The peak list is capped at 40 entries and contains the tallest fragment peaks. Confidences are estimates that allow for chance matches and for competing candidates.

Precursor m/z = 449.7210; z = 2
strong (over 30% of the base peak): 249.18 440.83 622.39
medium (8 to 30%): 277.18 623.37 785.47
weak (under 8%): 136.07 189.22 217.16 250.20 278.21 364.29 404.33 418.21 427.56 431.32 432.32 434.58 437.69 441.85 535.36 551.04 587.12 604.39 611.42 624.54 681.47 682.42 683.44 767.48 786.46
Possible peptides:
1) IYSMGAEK 0.99
Formula: C39H63N9O13S
Theoretical neutral mass: 897.4266 Da
Error: +0.9 ppm
Matched intensity: 84%
Bond coverage: 4 of 7
Taxon: Clostridioides difficile
Measured neutral mass: 897.427 Da
Order taken from the database: G5-K8
Fragment assignments: 136.07 [imm. Y], 249.18 [a2], 277.18 [b2], 364.29 [b3], 404.33 [y4], 440.83 [parent-18(2+)], 535.36 [y5], 604.39 [y6-18], 622.39 [y6], 767.48 [y7-18], 785.47 [y7], 786.46 [y7 isotope]

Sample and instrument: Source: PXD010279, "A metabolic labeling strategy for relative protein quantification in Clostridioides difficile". Sample origin: Clostridioides difficile 630. Sample details: strain: 630Δerm; material: cells; extract: cytosolic protein fraction; medium: brain heart infusion (BHI) complex medium; time: late exponential phase; internal standard: 15N-labelled cells grown on 15N-CDCM. Enzymatic digestion was performed using trypsin. Instrument: LTQ Orbitrap Velos (fragmentation by CID). Fragment m/z values are accurate only to about 0.5.